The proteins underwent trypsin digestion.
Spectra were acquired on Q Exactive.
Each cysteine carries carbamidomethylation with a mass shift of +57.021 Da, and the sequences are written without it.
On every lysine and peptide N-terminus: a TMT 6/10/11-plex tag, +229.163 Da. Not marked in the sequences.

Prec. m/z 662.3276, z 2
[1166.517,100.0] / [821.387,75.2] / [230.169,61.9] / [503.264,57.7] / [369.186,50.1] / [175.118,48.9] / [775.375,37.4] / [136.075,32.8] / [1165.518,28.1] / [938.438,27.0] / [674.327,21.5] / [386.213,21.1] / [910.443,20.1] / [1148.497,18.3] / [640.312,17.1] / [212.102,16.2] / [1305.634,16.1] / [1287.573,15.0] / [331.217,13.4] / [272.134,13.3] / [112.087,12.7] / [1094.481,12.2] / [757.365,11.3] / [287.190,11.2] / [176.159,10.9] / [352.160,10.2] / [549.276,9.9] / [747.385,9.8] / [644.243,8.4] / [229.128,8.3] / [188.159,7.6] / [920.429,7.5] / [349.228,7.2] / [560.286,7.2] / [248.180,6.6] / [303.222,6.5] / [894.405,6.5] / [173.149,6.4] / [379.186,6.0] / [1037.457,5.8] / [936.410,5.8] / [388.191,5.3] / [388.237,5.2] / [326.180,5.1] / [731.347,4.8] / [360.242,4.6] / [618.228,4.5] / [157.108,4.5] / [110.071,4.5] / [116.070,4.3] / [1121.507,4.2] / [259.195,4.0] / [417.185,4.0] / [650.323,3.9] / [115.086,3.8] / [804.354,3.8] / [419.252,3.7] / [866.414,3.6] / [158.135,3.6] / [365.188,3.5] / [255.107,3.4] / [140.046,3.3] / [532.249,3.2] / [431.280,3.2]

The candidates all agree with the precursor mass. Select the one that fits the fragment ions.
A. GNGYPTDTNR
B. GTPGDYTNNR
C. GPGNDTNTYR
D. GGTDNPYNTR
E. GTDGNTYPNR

Selected: E, GTDGNTYPNR. Ion matches (b and y): 4 for A, 5 for B, 3 for C, 6 for D and 14 for E.

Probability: 99%
Fragment ions: 112.087 imm(R-NH3); 136.075 imm(Y); 157.108 y1-H2O; 175.118 y1; 212.102 internal-PN; 230.169 whole tag; 259.195 a1; 272.134 y2-NH3; 287.190 b1; 360.242 a2; 369.186 y3-NH3; 386.213 y3; 388.237 b2; 503.264 b3; 532.249 y4-NH3; 549.276 y4; 560.286 b4; 650.323 y5; 674.327 b5; 747.385 a6; 757.365 b6-H2O; 775.375 b6; 804.354 y7-NH3; 821.387 y7; 910.443 a7; 920.429 b7-H2O; 936.410 y8; 938.438 b7; 1037.457 y9